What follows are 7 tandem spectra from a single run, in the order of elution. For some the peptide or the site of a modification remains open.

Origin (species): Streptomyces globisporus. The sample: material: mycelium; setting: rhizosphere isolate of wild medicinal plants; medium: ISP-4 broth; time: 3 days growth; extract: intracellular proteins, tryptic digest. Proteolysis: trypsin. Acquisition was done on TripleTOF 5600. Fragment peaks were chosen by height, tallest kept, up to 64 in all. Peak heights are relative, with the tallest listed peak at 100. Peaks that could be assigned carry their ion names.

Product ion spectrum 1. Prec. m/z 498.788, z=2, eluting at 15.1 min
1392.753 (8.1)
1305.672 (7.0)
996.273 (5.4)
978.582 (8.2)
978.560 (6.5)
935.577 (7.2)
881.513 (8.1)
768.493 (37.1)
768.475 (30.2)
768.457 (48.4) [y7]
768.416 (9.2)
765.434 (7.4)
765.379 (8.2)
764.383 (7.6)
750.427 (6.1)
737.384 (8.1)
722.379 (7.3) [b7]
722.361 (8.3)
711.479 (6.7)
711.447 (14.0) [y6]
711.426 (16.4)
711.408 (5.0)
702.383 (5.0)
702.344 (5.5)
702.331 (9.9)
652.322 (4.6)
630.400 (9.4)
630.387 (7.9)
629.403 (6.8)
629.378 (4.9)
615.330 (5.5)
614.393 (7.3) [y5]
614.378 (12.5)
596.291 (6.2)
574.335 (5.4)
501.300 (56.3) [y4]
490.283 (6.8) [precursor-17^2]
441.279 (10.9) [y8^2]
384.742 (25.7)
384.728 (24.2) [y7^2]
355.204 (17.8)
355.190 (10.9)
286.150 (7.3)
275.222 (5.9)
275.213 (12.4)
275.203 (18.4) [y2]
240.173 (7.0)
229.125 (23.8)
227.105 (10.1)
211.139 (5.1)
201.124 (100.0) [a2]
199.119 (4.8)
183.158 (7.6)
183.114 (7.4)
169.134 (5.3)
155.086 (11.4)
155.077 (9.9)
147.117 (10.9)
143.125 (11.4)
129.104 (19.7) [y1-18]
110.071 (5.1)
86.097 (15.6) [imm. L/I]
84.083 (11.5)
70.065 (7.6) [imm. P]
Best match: DLGPLPEKK - 0.99
Molecular formula: C45H77N11O14
Calculated monoisotopic mass: 995.5651 Da
Intensity explained: 40%

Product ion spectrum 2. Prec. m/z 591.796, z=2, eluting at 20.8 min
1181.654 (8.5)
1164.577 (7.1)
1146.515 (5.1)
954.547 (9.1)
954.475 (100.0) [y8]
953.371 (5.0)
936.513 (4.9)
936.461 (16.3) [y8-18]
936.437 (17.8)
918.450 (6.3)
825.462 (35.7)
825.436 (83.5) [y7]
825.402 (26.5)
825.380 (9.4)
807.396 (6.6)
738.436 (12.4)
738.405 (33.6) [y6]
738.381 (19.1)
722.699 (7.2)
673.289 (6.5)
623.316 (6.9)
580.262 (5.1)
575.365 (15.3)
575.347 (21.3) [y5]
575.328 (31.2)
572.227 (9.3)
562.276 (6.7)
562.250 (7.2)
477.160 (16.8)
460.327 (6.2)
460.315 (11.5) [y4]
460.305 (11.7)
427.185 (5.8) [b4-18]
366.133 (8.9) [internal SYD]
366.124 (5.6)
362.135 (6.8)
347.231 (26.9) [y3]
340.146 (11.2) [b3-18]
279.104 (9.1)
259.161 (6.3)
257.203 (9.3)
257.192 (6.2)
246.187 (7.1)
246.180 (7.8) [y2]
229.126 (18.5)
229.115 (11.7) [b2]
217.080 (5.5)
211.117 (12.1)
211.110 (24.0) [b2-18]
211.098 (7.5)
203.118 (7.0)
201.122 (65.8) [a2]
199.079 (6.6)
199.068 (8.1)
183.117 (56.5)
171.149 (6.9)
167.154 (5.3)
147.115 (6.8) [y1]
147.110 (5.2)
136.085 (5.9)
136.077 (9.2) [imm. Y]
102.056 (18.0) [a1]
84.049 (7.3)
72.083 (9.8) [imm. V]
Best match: EVESYDLTVK - 0.99
Molecular formula: C52H83N11O20
Calculated monoisotopic mass: 1181.5816 Da
Intensity explained: 48%

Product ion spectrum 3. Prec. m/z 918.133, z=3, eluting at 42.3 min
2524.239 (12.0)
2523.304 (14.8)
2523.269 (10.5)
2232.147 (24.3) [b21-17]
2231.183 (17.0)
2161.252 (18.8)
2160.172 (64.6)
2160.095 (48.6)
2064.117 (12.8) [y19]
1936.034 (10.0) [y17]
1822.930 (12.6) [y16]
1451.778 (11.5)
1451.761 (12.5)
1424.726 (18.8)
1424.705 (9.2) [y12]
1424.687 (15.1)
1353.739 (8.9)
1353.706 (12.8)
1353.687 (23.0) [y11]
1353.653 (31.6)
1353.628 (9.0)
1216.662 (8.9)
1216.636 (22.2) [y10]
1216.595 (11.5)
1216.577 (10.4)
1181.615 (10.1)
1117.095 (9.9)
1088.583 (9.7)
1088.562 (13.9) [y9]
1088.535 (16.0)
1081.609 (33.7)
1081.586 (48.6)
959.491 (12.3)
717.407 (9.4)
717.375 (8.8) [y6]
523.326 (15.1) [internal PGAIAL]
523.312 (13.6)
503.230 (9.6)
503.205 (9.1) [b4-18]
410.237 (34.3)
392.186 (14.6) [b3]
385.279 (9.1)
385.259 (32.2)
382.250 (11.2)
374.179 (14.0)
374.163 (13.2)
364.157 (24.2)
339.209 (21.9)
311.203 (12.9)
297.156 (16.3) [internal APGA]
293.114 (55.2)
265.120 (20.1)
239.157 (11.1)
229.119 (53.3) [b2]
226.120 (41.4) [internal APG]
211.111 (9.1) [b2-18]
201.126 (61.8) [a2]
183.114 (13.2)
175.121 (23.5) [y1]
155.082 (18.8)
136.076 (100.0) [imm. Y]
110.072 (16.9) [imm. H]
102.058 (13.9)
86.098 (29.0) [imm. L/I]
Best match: EVYEAPGAIALITAHQELENVTVER - 0.90
Molecular formula: C121H194N32O41
Calculated monoisotopic mass: 2751.4079 Da
Intensity explained: 39%

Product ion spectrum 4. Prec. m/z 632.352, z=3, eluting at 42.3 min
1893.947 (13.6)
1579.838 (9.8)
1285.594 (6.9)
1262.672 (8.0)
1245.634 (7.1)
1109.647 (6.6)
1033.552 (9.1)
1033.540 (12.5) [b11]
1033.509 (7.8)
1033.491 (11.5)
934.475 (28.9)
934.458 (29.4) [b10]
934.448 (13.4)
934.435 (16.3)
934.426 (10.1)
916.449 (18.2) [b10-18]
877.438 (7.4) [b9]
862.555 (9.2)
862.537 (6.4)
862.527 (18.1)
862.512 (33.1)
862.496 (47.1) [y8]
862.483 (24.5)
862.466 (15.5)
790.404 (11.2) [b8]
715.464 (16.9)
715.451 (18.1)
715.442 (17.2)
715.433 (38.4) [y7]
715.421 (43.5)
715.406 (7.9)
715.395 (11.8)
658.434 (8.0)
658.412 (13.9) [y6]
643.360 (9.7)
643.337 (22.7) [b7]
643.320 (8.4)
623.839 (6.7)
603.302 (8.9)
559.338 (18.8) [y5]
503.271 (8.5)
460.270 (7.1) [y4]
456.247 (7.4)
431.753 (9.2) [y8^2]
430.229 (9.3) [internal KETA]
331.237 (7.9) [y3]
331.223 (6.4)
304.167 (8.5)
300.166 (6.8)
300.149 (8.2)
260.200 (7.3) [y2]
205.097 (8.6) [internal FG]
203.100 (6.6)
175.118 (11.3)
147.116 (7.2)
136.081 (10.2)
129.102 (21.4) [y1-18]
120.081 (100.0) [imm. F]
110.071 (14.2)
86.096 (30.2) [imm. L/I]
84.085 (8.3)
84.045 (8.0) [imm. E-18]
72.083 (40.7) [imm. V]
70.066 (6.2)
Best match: GGVKETAFSGVFGVVEALK - 0.90
Molecular formula: C87H139N21O26
Calculated monoisotopic mass: 1894.0200 Da
Intensity explained: 47%

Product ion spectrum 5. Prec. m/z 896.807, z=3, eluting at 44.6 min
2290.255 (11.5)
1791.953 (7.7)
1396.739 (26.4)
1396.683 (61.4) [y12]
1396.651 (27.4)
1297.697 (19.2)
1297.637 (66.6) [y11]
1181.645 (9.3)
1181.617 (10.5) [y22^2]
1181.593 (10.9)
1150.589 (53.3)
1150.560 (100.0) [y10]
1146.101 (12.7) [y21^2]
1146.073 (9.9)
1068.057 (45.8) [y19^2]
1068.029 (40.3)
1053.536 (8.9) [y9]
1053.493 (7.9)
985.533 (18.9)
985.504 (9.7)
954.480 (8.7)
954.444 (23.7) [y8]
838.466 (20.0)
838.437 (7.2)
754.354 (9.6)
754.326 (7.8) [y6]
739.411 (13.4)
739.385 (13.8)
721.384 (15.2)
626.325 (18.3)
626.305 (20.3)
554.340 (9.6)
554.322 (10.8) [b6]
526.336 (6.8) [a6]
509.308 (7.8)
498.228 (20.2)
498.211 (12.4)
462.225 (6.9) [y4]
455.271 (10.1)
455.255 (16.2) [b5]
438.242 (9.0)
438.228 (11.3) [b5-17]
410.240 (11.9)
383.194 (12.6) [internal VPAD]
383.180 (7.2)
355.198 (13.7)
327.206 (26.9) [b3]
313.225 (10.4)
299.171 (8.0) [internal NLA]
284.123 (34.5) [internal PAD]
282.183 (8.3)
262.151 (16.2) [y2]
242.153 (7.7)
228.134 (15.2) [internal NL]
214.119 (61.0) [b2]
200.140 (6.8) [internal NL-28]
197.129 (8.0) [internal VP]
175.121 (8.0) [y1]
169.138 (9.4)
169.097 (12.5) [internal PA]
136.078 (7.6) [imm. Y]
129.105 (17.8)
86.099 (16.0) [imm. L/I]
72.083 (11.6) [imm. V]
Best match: VNLAGVPADVDKIVFPVSIYEAESR - 0.99
Molecular formula: C122H194N30O38
Calculated monoisotopic mass: 2687.4170 Da
Intensity explained: 54%

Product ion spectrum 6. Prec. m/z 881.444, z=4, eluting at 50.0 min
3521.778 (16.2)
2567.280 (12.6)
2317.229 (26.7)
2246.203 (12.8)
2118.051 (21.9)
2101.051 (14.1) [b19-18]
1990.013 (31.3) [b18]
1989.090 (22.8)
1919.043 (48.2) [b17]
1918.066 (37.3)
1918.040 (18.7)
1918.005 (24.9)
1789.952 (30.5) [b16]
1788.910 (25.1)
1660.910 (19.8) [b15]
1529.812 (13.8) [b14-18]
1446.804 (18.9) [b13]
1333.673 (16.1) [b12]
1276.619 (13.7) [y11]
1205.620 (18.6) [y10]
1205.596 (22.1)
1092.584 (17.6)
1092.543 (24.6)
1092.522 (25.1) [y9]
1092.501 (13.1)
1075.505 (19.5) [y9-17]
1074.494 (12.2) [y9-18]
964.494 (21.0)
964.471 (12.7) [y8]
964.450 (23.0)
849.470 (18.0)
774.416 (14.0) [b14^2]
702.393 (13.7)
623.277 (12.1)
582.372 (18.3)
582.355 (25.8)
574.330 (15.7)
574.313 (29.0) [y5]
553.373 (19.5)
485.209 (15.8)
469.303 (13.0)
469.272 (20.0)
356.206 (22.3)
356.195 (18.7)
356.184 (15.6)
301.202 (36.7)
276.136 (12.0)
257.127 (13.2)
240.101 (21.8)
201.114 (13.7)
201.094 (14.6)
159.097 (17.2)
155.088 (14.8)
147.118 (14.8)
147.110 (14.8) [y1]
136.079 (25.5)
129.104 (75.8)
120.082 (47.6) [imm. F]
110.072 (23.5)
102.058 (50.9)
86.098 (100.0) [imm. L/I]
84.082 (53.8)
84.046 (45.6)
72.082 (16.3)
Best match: KLYTESLIGRGDITLEEAEQALQDFQGQLEK - 0.90
Molecular formula: C154H248N40O54
Calculated monoisotopic mass: 3521.7890 Da
Intensity explained: 33%

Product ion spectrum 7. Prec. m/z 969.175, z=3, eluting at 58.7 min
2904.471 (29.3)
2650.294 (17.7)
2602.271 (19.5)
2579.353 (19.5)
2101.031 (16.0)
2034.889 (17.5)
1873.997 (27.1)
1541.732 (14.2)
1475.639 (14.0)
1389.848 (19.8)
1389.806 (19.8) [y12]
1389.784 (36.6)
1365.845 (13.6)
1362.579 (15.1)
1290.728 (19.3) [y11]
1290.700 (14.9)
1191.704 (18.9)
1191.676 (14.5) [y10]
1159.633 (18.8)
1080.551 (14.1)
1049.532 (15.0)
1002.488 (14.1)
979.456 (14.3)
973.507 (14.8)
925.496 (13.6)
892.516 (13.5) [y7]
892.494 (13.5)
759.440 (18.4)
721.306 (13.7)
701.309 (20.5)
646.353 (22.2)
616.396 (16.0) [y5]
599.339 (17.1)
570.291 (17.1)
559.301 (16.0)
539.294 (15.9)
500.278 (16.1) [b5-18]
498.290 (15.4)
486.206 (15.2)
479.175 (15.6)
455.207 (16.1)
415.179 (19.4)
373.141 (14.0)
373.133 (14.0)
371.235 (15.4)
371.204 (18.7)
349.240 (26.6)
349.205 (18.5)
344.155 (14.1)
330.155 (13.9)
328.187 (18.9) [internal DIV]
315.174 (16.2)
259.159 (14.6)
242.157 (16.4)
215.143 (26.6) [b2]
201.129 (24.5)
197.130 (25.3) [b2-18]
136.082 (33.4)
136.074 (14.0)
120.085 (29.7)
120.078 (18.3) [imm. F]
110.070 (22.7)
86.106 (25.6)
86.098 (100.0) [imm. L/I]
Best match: ITTTTDLDAVADADIVVEAVFEKLEVK - 0.60